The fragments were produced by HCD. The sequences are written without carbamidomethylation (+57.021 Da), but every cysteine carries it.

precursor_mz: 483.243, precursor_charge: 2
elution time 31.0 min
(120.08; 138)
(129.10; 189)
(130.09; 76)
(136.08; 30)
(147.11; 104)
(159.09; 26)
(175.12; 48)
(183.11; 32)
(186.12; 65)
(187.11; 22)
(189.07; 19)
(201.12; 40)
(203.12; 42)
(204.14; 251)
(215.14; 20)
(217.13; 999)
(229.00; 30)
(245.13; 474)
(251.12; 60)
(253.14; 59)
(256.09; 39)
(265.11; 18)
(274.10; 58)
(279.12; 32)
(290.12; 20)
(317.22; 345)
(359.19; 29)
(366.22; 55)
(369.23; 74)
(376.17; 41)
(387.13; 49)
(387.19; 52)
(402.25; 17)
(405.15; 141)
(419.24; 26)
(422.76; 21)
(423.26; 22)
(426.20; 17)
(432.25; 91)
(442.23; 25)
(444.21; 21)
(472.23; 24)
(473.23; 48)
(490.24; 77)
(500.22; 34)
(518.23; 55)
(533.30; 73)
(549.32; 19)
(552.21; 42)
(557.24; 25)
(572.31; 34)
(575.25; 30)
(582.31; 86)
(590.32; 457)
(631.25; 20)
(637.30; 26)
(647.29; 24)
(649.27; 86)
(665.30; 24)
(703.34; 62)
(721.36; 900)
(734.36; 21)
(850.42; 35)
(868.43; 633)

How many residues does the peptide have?
Length: 9 residues.

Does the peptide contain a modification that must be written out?
No.

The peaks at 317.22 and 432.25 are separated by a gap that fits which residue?
Peak-to-peak difference 115.03; matches aspartate (D), residue mass 115.03.

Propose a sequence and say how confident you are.
PFMGTDLGK (prob. 0.99)

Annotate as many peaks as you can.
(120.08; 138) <Imm-F>
(129.10; 189) <y1-H2O>
(130.09; 76) <y1-NH3>
(136.08; 30) <none>
(147.11; 104) <y1>
(159.09; 26) <none>
(175.12; 48) <none>
(183.11; 32) <none>
(186.12; 65) <y2-H2O>
(187.11; 22) <y2-NH3>
(189.07; 19) <int(MG)>
(201.12; 40) <none>
(203.12; 42) <none>
(204.14; 251) <y2>
(215.14; 20) <none>
(217.13; 999) <a2>
(229.00; 30) <none>
(245.13; 474) <b2>
(251.12; 60) <int(FM-CO)>
(253.14; 59) <none>
(256.09; 39) <int(GTD-H2O)>
(265.11; 18) <none>
(274.10; 58) <int(GTD)>
(279.12; 32) <int(FM)>
(290.12; 20) <int(MGT)>
(317.22; 345) <y3>
(359.19; 29) <none>
(366.22; 55) <none>
(369.23; 74) <none>
(376.17; 41) <b3>
(387.13; 49) <none>
(387.19; 52) <int(GTDL)>
(402.25; 17) <none>
(405.15; 141) <int(MGTD)>
(419.24; 26) <none>
(422.76; 21) <none>
(423.26; 22) <none>
(426.20; 17) <y8-NH3++>
(432.25; 91) <y4>
(442.23; 25) <none>
(444.21; 21) <none>
(472.23; 24) <none>
(473.23; 48) <none>
(490.24; 77) <none>
(500.22; 34) <none>
(518.23; 55) <none>
(533.30; 73) <y5>
(549.32; 19) <none>
(552.21; 42) <none>
(557.24; 25) <none>
(572.31; 34) <y6-H2O>
(575.25; 30) <none>
(582.31; 86) <none>
(590.32; 457) <y6>
(631.25; 20) <b6-H2O>
(637.30; 26) <none>
(647.29; 24) <none>
(649.27; 86) <b6>
(665.30; 24) <none>
(703.34; 62) <y7-H2O>
(721.36; 900) <y7>
(734.36; 21) <none>
(850.42; 35) <y8-H2O>
(868.43; 633) <y8>

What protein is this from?
Mitogen-activated protein kinase 12 (MAPK12, P53778), residues 110 to 118.

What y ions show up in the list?
y1, y2, y3, y4, y5, y6, y7 and y8.